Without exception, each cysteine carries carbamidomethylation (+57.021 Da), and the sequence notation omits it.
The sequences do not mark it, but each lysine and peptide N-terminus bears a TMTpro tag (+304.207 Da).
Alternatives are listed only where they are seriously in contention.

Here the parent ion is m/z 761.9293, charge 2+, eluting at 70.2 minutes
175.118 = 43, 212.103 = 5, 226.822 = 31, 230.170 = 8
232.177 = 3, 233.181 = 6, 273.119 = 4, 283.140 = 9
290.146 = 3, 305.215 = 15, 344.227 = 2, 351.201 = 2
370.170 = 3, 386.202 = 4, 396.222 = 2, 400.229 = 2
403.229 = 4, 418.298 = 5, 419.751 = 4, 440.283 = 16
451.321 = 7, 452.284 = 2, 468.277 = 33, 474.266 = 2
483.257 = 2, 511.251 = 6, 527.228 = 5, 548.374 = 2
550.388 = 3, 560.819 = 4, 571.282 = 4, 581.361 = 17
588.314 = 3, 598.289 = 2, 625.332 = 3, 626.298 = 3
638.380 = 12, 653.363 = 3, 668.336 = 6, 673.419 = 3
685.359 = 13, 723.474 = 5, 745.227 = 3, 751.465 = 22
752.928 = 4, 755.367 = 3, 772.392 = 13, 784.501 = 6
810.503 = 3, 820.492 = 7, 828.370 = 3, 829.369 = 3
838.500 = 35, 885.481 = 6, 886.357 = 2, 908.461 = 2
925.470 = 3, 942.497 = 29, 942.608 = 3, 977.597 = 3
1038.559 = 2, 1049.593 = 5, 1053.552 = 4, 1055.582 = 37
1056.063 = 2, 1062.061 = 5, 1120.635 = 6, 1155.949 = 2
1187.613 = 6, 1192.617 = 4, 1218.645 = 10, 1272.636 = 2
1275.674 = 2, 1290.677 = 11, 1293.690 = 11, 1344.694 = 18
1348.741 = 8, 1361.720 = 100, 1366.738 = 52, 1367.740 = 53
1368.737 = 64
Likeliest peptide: YLGLSPNALDR
Assignment confidence: 99%
Competing matches: none
Modifications: only the fixed ones
Elemental formula: C62[13C]7H112N16[15N]2O20
Precursor error: -2.3 ppm
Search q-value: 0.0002
Organism: Bdellovibrio bacteriovorus
Peak annotations:
175.118,y1
1055.582,y10
838.500,b5
468.277,b1
942.497,y9
751.465,b4
581.361,b2
440.283,a1
305.215,whole tag
772.392,y7
685.359,y6
638.380,b3
283.140,int(PNA)
1348.741,b10
820.492,b5-18
511.251,int(PNALD)
885.481,y8
1120.635,b8
668.336,y6-17
723.474,a4
1049.593,b7
571.282,y5-17
752.928,p-18^2
386.202,y3-17
273.119,y2-17
403.229,y3
755.367,y7-17
370.170,int(SPNA)
290.146,y2
925.470,y9-17
588.314,y5
810.503,a5
1038.559,y10-17
474.266,y4
396.222,int(PNAL)

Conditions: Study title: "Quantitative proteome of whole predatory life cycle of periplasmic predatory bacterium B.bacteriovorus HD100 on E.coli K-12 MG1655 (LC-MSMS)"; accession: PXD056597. The sample analysed here came from Bdellovibrio bacteriovorus HD100. Experimental condition: strain: HD100 and K-12 MG1655; material: cell pellet; genotype: wild type; medium: Ca/HEPES buffer. enzyme=trypsin. What were the spectra measured on? Orbitrap Fusion Lumos.